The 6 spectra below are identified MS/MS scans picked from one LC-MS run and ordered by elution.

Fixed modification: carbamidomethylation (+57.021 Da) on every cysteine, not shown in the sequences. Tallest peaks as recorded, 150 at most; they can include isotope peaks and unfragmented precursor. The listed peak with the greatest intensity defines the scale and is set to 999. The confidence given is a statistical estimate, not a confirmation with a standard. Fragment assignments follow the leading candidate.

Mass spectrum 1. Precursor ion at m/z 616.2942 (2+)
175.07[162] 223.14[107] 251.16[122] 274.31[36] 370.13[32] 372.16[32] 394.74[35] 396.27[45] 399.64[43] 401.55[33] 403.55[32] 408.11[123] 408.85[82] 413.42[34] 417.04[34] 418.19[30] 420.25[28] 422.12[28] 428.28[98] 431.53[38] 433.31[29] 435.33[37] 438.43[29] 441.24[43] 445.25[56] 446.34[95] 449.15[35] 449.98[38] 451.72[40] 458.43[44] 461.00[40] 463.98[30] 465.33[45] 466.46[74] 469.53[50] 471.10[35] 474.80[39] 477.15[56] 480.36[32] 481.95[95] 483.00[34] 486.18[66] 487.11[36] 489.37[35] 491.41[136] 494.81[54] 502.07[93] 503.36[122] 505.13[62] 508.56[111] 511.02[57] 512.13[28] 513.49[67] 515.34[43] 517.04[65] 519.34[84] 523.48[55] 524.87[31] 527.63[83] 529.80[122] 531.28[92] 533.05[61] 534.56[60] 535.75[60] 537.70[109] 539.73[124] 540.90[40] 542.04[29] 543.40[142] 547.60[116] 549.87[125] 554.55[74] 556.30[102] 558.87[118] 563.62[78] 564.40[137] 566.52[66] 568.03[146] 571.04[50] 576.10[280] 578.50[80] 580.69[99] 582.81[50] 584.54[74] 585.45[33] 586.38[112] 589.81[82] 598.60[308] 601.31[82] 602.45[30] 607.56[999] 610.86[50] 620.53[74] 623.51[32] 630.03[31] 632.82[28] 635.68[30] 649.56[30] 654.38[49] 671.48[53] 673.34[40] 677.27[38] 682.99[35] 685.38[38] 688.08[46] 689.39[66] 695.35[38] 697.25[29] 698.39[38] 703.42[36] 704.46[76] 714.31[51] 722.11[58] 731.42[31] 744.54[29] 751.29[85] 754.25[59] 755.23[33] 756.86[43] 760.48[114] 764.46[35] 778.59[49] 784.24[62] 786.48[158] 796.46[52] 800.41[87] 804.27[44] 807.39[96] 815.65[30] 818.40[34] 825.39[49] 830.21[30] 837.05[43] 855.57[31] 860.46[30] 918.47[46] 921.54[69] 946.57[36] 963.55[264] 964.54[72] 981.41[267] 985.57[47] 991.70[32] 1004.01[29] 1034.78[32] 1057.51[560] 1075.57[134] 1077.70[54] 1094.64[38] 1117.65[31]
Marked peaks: 175.07 -> y(1)+, 223.14 -> a(2)+, 251.16 -> b(2)+, 396.27 -> b(3)-H2O+, 428.28 -> y(3)-H2O+, 446.34 -> y(3)+, 491.41 -> y(8)++, 543.40 -> b(4)+, 601.31 -> y(5)-NH3+, 602.45 -> y(5)-NH3+ isotope, 607.56 -> precursor-H2O++, 689.39 -> y(6)+, 786.48 -> b(7)+, 800.41 -> y(7)-H2O+, 818.40 -> y(7)+, 963.55 -> y(8)-H2O+, 964.54 -> y(8)-H2O+ isotope, 981.41 -> y(8)+, 1057.51 -> b(9)+, 1094.64 -> y(9)+
Leading candidate: HLYEAGDRDR
Confidence in the match: 0.98
Precursor error: -0.2 ppm | Matched intensity: 31% | Residues the ladder does not order: A5-D7, R8-D9

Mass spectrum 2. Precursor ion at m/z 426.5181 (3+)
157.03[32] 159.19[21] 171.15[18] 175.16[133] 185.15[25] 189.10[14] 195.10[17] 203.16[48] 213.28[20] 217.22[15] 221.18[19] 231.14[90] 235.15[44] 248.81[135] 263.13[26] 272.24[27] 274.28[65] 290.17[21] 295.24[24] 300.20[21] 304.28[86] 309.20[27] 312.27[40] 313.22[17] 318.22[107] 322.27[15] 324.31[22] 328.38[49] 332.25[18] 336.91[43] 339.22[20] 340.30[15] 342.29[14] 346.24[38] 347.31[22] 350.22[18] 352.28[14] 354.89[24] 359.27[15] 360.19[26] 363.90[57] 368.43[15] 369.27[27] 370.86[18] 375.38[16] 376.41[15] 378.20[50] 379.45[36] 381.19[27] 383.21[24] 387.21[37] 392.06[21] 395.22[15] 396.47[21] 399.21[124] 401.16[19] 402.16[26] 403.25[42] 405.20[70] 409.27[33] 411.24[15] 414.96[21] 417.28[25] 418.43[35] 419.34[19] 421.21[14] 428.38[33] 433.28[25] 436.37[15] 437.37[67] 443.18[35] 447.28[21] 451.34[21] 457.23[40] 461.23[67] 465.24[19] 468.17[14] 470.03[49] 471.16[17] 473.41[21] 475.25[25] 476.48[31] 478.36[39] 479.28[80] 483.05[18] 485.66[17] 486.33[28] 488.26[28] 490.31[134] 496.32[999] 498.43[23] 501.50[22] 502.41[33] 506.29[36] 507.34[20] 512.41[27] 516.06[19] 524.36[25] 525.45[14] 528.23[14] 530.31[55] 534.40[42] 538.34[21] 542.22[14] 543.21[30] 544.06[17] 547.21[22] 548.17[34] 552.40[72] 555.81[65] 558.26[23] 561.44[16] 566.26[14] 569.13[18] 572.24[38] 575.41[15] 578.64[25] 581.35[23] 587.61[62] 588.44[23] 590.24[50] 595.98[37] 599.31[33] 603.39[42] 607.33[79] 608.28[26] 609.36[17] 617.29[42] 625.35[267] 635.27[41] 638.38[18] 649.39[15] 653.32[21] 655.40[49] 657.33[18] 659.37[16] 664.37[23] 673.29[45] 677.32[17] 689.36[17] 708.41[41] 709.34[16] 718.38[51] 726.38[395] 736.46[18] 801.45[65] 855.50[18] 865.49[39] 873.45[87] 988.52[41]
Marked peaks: 175.16 -> y(1)+ or b(2)+, 248.81 -> y(4)++, 290.17 -> b(3)+, 304.28 -> y(5)-H2O++, 312.27 -> y(2)+, 318.22 -> b(6)-H2O++, 399.21 -> y(3)+, 405.20 -> b(4)+, 496.32 -> y(4)+, 625.35 -> y(5)+, 653.32 -> b(6)+, 726.38 -> y(6)+, 873.45 -> y(7)+, 988.52 -> y(8)+
Leading candidate: SSDDFTEPSHR
Confidence in the match: 0.99
Precursor error: +0.4 ppm | Matched intensity: 38% | Residues the ladder does not order: S1-D3, H10-R11

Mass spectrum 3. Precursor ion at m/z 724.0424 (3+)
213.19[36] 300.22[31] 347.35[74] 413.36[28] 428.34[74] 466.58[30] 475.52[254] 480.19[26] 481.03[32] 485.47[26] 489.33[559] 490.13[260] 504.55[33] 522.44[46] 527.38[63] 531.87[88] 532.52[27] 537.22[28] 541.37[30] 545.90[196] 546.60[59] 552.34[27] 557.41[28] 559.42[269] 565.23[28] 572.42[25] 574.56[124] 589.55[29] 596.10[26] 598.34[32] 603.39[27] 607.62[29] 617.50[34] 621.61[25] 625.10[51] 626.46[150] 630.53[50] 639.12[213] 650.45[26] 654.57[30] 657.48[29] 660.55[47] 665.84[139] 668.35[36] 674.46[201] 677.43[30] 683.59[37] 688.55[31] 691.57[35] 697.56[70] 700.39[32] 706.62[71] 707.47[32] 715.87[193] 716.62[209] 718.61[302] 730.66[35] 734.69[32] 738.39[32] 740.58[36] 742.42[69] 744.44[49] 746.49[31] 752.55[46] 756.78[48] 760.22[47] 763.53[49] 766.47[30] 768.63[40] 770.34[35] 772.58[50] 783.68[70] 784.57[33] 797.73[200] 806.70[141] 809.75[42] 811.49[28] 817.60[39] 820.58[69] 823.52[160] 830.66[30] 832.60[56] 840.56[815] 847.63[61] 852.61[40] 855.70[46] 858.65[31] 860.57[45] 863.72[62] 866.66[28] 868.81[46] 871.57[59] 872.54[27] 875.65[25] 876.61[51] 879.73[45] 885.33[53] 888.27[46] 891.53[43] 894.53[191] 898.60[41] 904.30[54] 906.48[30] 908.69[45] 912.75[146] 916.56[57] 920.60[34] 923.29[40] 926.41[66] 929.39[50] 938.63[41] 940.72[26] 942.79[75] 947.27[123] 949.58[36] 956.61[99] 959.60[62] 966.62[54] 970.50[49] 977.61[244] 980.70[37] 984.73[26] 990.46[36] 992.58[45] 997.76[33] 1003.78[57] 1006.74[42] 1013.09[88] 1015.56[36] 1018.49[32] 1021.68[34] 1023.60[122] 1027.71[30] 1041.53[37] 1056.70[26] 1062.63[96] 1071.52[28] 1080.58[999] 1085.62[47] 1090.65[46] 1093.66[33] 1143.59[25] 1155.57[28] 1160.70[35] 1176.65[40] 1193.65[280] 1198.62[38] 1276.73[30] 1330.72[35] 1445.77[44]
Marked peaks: 347.35 -> y(3)+, 428.34 -> b(4)+, 489.33 -> b(9)++, 527.38 -> b(5)+, 531.87 -> y(10)-H2O++, 545.90 -> b(10)++, 559.42 -> y(5)+, 574.56 -> b(11)++, 626.46 -> b(6)+, 639.12 -> b(12)++, 674.46 -> b(13)++, 715.87 -> b(14)-H2O++, 797.73 -> b(15)-H2O++, 806.70 -> b(15)++, 823.52 -> y(7)+, 840.56 -> b(8)+, 894.53 -> y(8)+, 912.75 -> b(17)++, 947.27 -> b(18)-H2O++, 959.60 -> b(9)-H2O+, 977.61 -> b(9)+, 1023.60 -> y(9)+, 1062.63 -> y(10)-H2O+, 1080.58 -> y(10)+, 1090.65 -> b(10)+, 1193.65 -> y(11)+, 1276.73 -> b(12)+, 1445.77 -> y(13)+
Leading candidate: RGVDVVVDHIGEATYPDSLK
Confidence in the match: 0.99
Precursor error: -0.6 ppm | Matched intensity: 50% | Residues the ladder does not order: R1-D4, T14-Y15, P16-D17, S18-K20

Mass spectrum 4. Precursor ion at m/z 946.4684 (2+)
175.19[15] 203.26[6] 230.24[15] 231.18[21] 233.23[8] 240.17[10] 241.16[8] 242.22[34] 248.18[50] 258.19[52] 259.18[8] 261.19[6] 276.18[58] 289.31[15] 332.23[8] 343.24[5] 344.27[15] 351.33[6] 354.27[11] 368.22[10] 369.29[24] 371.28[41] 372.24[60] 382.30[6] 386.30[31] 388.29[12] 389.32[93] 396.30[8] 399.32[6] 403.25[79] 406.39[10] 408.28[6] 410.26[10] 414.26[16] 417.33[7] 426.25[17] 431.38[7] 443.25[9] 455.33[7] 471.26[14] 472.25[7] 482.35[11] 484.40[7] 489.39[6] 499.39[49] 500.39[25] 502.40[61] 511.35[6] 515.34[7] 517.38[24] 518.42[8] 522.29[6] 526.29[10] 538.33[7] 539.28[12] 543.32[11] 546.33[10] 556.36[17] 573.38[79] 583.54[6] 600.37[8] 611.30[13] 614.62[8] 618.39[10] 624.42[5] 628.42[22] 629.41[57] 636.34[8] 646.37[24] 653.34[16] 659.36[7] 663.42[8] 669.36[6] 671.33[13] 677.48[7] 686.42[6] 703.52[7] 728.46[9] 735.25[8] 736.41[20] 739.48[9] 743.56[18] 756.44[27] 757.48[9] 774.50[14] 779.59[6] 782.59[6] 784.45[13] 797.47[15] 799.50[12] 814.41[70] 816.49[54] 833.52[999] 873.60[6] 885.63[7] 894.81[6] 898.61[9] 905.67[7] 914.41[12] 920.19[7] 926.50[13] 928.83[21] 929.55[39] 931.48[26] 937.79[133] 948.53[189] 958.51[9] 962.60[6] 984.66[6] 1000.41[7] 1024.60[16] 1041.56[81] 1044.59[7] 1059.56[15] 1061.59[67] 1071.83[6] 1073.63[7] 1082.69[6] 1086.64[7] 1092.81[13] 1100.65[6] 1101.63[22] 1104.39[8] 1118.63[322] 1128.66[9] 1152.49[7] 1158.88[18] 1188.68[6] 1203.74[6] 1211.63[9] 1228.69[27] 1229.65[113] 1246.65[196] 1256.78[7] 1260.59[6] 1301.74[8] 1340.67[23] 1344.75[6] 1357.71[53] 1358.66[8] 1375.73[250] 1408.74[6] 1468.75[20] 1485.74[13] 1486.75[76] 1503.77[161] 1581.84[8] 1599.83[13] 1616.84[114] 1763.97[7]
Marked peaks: 248.18 -> a(2)+, 258.19 -> b(2)-H2O+, 276.18 -> b(2)+, 371.28 -> b(3)-H2O+, 372.24 -> b(3)-NH3+, 386.30 -> y(3)-NH3+, 389.32 -> b(3)+, 403.25 -> y(3)+, 499.39 -> b(4)-H2O+, 502.40 -> y(4)+, 517.38 -> b(4)+, 518.42 -> b(4)+ isotope, 573.38 -> y(5)+, 628.42 -> b(5)-H2O+, 629.41 -> b(5)-NH3+, 646.37 -> b(5)+, 736.41 -> y(6)+, 756.44 -> b(6)-H2O+, 814.41 -> b(7)-NH3+, 816.49 -> y(7)-NH3+, 833.52 -> y(7)+, 931.48 -> y(8)-NH3+, 937.79 -> precursor-H2O++, 948.53 -> y(8)+, 1041.56 -> b(9)-H2O+, 1061.59 -> y(9)+, 1101.63 -> y(10)-NH3+, 1118.63 -> y(10)+, 1228.69 -> y(11)-H2O+, 1229.65 -> y(11)-NH3+, 1246.65 -> y(11)+, 1357.71 -> y(12)-H2O+, 1375.73 -> y(12)+, 1486.75 -> y(13)-NH3+, 1503.77 -> y(13)+, 1616.84 -> y(14)+
Leading candidate: QFLQEQGLDPYAVNNR
Confidence in the match: 0.99
Precursor error: -0.1 ppm | Matched intensity: 76% | Residues the ladder does not order: Q1-F2, N14-R16

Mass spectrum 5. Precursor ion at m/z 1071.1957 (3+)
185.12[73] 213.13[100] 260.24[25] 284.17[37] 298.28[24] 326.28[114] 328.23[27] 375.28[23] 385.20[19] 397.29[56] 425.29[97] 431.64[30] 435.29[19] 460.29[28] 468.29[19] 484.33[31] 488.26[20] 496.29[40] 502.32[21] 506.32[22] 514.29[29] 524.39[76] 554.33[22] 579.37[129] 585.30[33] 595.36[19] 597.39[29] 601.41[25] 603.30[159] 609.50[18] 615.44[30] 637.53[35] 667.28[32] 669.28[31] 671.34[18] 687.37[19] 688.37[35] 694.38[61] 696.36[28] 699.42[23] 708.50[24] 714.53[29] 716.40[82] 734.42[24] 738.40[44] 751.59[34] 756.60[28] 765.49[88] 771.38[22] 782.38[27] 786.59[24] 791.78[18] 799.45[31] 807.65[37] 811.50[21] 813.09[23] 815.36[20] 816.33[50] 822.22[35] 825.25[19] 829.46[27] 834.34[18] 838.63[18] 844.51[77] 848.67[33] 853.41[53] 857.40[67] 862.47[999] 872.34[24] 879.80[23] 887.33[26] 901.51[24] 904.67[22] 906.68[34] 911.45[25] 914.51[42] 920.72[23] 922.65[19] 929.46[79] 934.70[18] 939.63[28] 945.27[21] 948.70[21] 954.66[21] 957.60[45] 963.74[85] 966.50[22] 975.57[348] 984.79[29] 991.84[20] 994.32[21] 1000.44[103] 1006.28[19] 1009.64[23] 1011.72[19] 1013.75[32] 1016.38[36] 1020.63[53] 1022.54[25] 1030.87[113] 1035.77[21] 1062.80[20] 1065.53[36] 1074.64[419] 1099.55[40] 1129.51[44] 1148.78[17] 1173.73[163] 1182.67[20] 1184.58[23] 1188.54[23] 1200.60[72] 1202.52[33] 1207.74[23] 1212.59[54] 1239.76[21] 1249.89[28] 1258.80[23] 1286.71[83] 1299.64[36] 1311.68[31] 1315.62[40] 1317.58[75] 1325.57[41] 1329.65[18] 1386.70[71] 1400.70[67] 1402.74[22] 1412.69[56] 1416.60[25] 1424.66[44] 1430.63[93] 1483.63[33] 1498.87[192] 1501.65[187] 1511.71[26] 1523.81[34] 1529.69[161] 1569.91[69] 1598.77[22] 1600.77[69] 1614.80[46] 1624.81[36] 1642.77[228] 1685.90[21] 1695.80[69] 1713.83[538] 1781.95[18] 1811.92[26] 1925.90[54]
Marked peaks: 213.13 -> b(2)+, 260.24 -> y(2)+, 328.23 -> b(3)+, 375.28 -> y(3)+, 496.29 -> b(5)-H2O+, 514.29 -> b(5)+, 579.37 -> y(5)+, 615.44 -> b(6)+, 694.38 -> y(6)+, 696.36 -> b(7)-H2O+, 714.53 -> b(7)+, 765.49 -> y(7)+ or b(14)++, 844.51 -> y(8)-H2O+, 857.40 -> b(16)++, 862.47 -> y(8)+, 906.68 -> y(17)++, 957.60 -> y(9)-H2O+, 963.74 -> b(18)++, 975.57 -> y(9)+, 1000.44 -> y(28)+++, 1074.64 -> y(10)+, 1173.73 -> y(11)+, 1286.71 -> y(12)+, 1400.70 -> b(13)+, 1498.87 -> y(14)+, 1501.65 -> a(14)+, 1511.71 -> b(14)-H2O+, 1529.69 -> b(14)+, 1569.91 -> y(15)+, 1624.81 -> b(15)-H2O+, 1642.77 -> b(15)+, 1695.80 -> b(16)-H2O+, 1713.83 -> b(16)+, 1925.90 -> b(18)+
Leading candidate: IVDGETVFDGDHDEIAPDLVVIPADGFDLK
Confidence in the match: 0.99
Precursor error: +1.4 ppm | Matched intensity: 54% | Residues the ladder does not order: I1-V2, G4-E5, F8-D13, P17-D18, P23-A24, G26-F27, L29-K30

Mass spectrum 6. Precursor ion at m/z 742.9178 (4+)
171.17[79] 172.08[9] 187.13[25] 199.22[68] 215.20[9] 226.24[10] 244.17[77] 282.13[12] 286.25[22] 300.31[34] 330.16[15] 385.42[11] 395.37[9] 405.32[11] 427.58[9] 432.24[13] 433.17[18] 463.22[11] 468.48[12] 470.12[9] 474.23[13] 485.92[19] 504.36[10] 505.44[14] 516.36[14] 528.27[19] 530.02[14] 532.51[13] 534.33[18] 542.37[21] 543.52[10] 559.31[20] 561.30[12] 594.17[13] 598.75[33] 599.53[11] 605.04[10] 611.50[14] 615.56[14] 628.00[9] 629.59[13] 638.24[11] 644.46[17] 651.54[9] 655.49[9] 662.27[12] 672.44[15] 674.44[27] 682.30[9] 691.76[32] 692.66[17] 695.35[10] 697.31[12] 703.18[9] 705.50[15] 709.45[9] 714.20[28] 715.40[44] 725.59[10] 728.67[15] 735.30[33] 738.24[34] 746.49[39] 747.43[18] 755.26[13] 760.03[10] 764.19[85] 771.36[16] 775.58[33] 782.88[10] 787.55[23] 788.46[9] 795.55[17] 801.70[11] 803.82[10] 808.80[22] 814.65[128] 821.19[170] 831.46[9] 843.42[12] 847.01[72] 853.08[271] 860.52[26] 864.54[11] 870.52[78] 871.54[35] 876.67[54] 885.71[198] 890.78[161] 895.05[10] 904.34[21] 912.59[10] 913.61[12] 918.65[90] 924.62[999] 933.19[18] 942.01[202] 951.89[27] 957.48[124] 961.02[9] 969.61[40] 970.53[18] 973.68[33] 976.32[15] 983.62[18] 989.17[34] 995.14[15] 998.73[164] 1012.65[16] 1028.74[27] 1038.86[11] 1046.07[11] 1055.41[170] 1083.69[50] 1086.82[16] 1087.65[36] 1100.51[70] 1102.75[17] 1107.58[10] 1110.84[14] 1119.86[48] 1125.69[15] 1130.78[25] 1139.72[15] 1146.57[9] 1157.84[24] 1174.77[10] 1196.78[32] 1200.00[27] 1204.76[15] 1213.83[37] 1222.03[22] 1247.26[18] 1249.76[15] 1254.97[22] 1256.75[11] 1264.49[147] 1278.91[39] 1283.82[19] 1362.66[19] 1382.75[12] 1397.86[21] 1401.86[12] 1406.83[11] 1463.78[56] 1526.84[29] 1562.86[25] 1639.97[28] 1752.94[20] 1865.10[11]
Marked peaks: 171.17 -> a(2)+, 187.13 -> y(3)++, 199.22 -> b(2)+, 244.17 -> y(2)+, 300.31 -> b(3)+, 715.40 -> y(7)+, 764.19 -> y(14)++, 814.65 -> y(22)+++, 821.19 -> y(15)++, 853.08 -> y(23)+++, 860.52 -> b(8)+, 876.67 -> y(16)-H2O++, 885.71 -> y(16)++, 890.78 -> y(24)+++, 918.65 -> y(25)-H2O+++ or y(25)-NH3+++, 924.62 -> y(25)+++, 942.01 -> y(17)++, 957.48 -> y(26)+++, 973.68 -> b(9)+, 998.73 -> y(18)++, 1055.41 -> y(19)++, 1083.69 -> y(10)+, 1196.78 -> y(11)+, 1278.91 -> y(23)++, 1526.84 -> y(14)+
Leading candidate: VVTLDGFKLLLENGSWLLVRPSGTEPK
Confidence in the match: 0.99
Precursor error: -0.4 ppm | Matched intensity: 58% | Residues the ladder does not order: G6-K8, G14-W16, L18-R20, P21-T24, P26-K27

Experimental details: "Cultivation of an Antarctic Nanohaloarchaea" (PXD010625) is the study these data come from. Sample details: run type: fraction series; organism: Candidatus Nanohaloarchaeum antarcticus with Halorubrum lacusprofundi (enrichment co-culture); material: cells (whole cell protein extract); extract: SDS-PAGE gel slice, in-gel trypsin digest; fraction: gel slice 52-95 kDa. Digestion: trypsin. MS used: Orbitrap Fusion Lumos. Expect fragment mass errors of up to 0.5 m/z.